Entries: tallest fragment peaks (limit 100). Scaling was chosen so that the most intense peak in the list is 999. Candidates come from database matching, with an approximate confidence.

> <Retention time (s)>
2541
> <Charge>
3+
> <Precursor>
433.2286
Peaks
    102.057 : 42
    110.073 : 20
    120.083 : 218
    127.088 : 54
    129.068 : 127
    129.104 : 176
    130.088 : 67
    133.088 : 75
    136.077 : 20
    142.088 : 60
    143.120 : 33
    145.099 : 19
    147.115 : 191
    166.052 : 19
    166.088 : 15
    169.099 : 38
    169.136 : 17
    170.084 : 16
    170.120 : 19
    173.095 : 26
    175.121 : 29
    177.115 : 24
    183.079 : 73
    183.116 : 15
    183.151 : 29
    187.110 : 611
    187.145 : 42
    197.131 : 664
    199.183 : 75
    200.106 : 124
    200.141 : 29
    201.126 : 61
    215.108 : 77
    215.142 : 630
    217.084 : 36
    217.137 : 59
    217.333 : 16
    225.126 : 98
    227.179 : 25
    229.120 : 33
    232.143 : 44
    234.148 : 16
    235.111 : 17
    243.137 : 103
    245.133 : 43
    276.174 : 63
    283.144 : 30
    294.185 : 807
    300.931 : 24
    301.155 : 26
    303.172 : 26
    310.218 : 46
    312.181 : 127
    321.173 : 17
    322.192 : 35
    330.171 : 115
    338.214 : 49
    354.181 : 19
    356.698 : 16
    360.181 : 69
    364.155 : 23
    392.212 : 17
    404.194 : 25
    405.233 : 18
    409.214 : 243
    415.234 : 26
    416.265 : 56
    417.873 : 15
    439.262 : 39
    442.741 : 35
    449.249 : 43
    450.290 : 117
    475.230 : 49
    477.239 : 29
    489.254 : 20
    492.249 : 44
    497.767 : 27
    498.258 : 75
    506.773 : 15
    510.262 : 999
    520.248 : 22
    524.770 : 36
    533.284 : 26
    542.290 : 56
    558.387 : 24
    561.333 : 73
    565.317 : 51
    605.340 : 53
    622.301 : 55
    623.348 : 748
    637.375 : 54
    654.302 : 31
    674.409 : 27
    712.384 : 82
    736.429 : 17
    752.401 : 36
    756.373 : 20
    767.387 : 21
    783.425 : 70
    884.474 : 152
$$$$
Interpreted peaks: y1 +K = 147.115 | y3 +FR = 450.290 | y4 +D = 565.317 | y5 +F = 712.384 | y5++ = 356.698 | y6 +A = 783.425 | y6++ = 392.212 | y7 +T = 884.474 | y7++ = 442.741 | y8++ +Q = 506.773 | y9++ +A = 542.290 | b2 +DV = 215.108 | y1-H2O = 129.104 | y1-NH3 = 130.088 | y3-NH3++ = 217.137 | y8-H2O++ = 497.767 | y8-NH3++ = 498.258 | y9-H2O++ = 533.284 | a2 = 187.110 | F immonium = 120.083
Call: DVAQTAFDFRK
ID confidence: 0.95
PTMs: none; Error: +13.6 ppm; Explained intensity: 23%; Residues whose order the peaks leave open: D1-V2, F9-R10

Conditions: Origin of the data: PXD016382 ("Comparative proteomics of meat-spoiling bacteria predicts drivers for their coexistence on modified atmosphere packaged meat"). The sample: material: bacterial cells; medium: meat simulation medium; time: exponential growth phase. Peptides were generated by digestion with trypsin. The instrument in this experiment was Q Exactive HF-X; ions were fragmented by HCD.